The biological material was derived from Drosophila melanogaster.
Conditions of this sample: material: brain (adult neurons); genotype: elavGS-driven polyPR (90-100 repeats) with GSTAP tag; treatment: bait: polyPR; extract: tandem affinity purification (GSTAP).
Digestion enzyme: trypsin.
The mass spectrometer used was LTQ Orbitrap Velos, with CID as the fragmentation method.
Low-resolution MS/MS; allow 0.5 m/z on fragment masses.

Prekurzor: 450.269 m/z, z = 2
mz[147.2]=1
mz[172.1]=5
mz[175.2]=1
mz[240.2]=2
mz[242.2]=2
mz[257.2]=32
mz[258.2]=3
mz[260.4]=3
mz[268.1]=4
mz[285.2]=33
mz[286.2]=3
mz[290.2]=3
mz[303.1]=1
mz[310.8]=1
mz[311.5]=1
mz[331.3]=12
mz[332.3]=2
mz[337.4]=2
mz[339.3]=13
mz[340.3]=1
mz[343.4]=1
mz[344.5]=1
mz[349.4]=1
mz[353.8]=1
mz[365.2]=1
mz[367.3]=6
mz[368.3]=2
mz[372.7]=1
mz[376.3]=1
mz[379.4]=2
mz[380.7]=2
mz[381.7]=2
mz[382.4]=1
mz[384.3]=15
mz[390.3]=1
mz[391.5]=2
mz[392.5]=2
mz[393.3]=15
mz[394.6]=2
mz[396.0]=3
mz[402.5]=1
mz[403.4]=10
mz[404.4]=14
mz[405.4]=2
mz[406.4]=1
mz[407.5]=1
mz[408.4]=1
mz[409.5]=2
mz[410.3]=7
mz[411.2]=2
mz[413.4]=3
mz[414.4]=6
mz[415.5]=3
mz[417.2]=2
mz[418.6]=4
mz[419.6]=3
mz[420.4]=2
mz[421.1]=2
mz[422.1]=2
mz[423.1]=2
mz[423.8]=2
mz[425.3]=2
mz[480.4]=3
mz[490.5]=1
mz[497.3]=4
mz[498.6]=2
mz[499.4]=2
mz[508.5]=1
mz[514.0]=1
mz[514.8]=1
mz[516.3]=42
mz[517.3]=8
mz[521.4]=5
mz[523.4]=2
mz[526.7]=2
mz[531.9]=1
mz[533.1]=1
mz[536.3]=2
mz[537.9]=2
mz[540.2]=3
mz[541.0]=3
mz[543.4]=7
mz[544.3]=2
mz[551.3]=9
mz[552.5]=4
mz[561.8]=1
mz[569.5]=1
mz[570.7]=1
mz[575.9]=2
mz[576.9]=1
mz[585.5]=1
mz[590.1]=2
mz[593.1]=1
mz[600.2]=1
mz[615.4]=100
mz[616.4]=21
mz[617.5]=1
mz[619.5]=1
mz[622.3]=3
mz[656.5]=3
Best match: [Carbamidomethyl]-NLVILDR (0.65); else none of these (0.35)
Observed mass: 898.523 Da
Fragment assignments:
* 615.4 = y5
* 516.3 = y4
* 285.2 = b2
* 257.2 = a2
* 616.4 = y5 isotope
* 384.3 = b3
* 403.4 = y3
* 517.3 = y4 isotope
* 367.3 = b3-NH3
* 172.1 = b1
* 497.3 = b4
* 268.1 = b2-NH3
* 480.4 = b4-NH3
* 290.2 = y2
* 368.3 = b3-NH3 isotope